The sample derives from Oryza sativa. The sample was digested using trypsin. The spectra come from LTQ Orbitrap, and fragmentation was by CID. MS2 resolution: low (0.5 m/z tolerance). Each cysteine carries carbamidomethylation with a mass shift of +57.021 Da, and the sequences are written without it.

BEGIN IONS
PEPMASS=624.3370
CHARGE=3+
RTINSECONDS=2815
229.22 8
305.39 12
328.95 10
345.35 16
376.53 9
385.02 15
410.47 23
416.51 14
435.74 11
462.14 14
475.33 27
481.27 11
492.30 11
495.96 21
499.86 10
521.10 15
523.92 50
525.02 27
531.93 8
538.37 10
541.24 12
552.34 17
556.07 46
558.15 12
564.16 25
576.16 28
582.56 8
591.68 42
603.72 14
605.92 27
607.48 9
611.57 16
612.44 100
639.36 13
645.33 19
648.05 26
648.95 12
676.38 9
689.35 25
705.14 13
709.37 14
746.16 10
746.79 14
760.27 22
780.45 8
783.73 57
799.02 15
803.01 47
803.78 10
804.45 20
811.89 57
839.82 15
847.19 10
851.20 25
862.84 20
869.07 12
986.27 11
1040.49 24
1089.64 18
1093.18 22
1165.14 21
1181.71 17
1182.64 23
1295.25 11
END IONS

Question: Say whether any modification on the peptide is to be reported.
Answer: No reportable modification.

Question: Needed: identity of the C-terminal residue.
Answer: K = lysine.

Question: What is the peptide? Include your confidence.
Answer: FTLTTYAANGAAITVAGTK (99%)

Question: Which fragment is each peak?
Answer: y5 475.33 | y6 576.16 | y7 689.35 | y7 2+ 345.35 | y8 760.27 | y9 2+ 416.51 | y15 2+ 705.14 | y17 2+ 811.89 | b5 564.16 | b9 2+ 492.30 | b10 1040.49 | b11 2+ 556.07 | b12 1182.64 | b12 2+ 591.68 | b16 2+ 783.73 | b6-H2O 709.37 | b13-H2O 2+ 639.36 | b18 2+ or y18 2+ 862.84

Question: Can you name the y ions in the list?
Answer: y5, y6, y7, y8, y9, y15 and y17.

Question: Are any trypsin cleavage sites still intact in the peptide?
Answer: No.

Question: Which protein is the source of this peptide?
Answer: Mitochondrial outer membrane protein porin 2 (VDAC2, Q6L5I5), residues 34 to 52.

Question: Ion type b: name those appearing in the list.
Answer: b5, b9, b10, b11, b12 and b16.